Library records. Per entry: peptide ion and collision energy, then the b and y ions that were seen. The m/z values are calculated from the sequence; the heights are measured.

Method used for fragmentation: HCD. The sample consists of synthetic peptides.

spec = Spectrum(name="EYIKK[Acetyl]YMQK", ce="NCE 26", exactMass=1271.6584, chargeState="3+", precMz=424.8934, productMz=[136.08,147.11,275.17,285.14,370.19,406.21,434.23,490.78,569.28,572.32,739.38,867.48], y=[62,14,7,1,5,26,100,50,20,6,25,3], assignment=["imm(Y)","y(1)","y(2)","y(4)(2+)","y(5)(2+)","y(3)","b(6)(2+)","y(7)(2+)","y(4)","y(8)(2+)","y(5)","y(6)"])

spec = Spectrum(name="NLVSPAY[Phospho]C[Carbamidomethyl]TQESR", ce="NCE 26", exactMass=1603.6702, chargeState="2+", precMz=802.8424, productMz=[175.12,228.13,262.15,327.20,391.19,414.23,519.25,547.70,596.23,620.30,639.74,689.28,745.82,780.33,1023.36,1094.40,1191.45,1278.48,1377.55], y=[2,52,5,53,3,20,2,2,87,2,60,13,2,7,6,7,78,100,14], assignment=["y(1)","b(2)","y(2)","b(3)","y(3)","b(4)","y(4)","y(8)(2+)","y(9)(2+)","y(5)","y(10)(2+)","y(11)(2+)","y(12)(2+)","y(6)","y(7)","y(8)","y(9)","y(10)","y(11)"])

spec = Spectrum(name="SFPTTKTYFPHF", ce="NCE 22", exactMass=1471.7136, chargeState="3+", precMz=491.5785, productMz=[166.09,235.11,400.20,520.76,537.27,571.29,619.81,811.38], y=[5,14,3,2,5,4,100,1], assignment=["y(1)","b(2)","y(3)","y(8)(2+)","b(9)(2+)","y(9)(2+)","y(10)(2+)","y(6)"])

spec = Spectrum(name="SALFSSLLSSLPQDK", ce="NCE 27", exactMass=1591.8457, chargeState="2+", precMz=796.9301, productMz=[147.11,159.08,262.14,272.16,390.20,419.23,487.25,506.26,593.29,600.34,661.35,687.37,706.38,717.90,774.40,819.46,887.48,906.49,1000.57,1087.60,1174.63,1321.70,1434.78], y=[2,8,6,38,3,9,100,6,5,14,5,21,9,2,54,9,43,3,13,19,33,16,1], assignment=["y(1)","b(2)","y(2)","b(3)","y(3)","b(4)","y(4)","b(5)","b(6)","y(5)","y(12)(2+)","y(6)","b(7)","y(13)(2+)","y(7)","b(8)","y(8)","b(9)","y(9)","y(10)","y(11)","y(12)","y(13)"])

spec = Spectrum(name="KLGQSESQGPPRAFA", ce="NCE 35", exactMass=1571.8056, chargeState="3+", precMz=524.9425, productMz=[237.12,242.19,299.21,322.17,329.69,358.20,365.69,427.27,429.72,458.23,464.26,514.30,561.31,633.33,643.34,658.37,668.85,715.39,730.37,742.39,843.45,858.43,915.45,930.48], y=[6,6,2,3,33,5,6,6,2,4,7,10,72,5,24,67,6,100,14,4,7,4,7,4], assignment=["y(2)","b(2)","b(3)","b(6)(2+)","y(6)(2+)","y(7)(2+)","b(7)(2+)","b(4)","b(8)(2+)","b(9)(2+)","y(4)","b(5)","y(5)","b(12)(2+)","b(6)","y(6)","b(13)(2+)","y(7)","b(7)","b(14)(2+)","y(8)","b(8)","b(9)","y(9)"])

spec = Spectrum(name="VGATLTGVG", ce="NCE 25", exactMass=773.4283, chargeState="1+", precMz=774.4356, productMz=[157.10,175.11,228.13,232.13,329.18,333.18,442.27,446.26,543.31,547.31,600.34,618.35,675.37,699.40], y=[3,3,4,3,17,18,52,22,43,10,74,4,3,100], assignment=["b(2)","y(2)","b(3)","y(3)","b(4)","y(4)","b(5)","y(5)","b(6)","y(6)","b(7)","y(7)","y(8)","b(8)"])

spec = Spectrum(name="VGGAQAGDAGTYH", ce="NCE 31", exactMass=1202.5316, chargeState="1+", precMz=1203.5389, productMz=[156.08,285.16,319.14,413.21,420.19,477.21,484.25,548.25,656.30,663.27,720.29,727.34,784.36,791.33,885.41,919.39,1047.45,1104.47], y=[77,8,47,13,20,64,15,100,16,31,58,17,10,53,9,10,17,17], assignment=["y(1)","b(4)","y(2)","b(5)","y(3)","y(4)","b(6)","y(5)","b(8)","y(6)","y(7)","b(9)","b(10)","y(8)","b(11)","y(9)","y(11)","y(12)"])